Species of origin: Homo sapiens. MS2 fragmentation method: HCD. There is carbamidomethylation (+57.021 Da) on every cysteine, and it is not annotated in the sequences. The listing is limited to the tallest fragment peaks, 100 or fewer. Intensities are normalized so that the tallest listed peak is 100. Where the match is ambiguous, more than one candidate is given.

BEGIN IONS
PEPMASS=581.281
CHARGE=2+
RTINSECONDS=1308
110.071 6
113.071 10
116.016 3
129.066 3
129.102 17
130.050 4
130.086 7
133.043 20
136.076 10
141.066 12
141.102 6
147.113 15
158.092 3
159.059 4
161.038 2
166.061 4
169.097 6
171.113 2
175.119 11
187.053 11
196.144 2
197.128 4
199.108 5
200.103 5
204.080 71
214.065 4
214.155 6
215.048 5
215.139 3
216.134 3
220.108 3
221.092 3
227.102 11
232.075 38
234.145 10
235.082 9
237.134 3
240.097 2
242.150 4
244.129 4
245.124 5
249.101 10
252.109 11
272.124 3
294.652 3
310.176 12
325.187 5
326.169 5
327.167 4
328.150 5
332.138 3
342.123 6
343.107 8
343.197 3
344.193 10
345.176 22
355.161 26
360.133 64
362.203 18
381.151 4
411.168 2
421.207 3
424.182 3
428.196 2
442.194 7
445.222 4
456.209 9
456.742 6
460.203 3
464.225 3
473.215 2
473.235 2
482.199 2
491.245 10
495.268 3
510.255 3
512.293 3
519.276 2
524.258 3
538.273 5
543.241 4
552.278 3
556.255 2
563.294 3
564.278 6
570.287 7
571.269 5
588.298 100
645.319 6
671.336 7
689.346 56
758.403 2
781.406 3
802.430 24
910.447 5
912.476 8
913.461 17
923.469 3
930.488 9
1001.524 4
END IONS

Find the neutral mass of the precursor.
Subtract 1.00728 from the m/z and multiply the result by 2: 1160.547 Da.

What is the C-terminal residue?
K, that is, lysine.

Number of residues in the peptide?
10 residues long.

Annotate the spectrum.
y1 147.113; y2 234.145; y3 362.203; y4 491.245; y5 588.298; y5 2+ 294.652; y6 689.346; y6 2+ 345.176; y7 802.430; y8 930.488; y9 1001.524; b2 232.075; b3 360.133; b4 473.215; y1-H2O 129.102; y1-NH3 130.086; y2-H2O 216.134; y3-H2O 344.193; y4-H2O 473.235; y5-H2O 570.287; y5-NH3 571.269; y6-H2O 671.336; y8-H2O 912.476; y8-NH3 913.461; y8-H2O 2+ 456.742; b2-H2O 214.065; b3-H2O 342.123; b3-NH3 343.107; b5-H2O 556.255; a1 133.043; a2 204.080; a3 332.138; a4 445.222; internal TP-CO 171.113; internal IT-H2O 197.128; internal TP 199.108; internal AQ 200.103; internal QI-CO 214.155; internal IT 215.139; internal PE 227.102; internal QI 242.150; internal QIT-H2O 325.187; internal TPE 328.150; internal QIT 343.197; internal PEQ 355.161; internal PEQS 442.194; internal TPEQ 456.209

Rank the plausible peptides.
{"CAQITPEQSK": 0.99}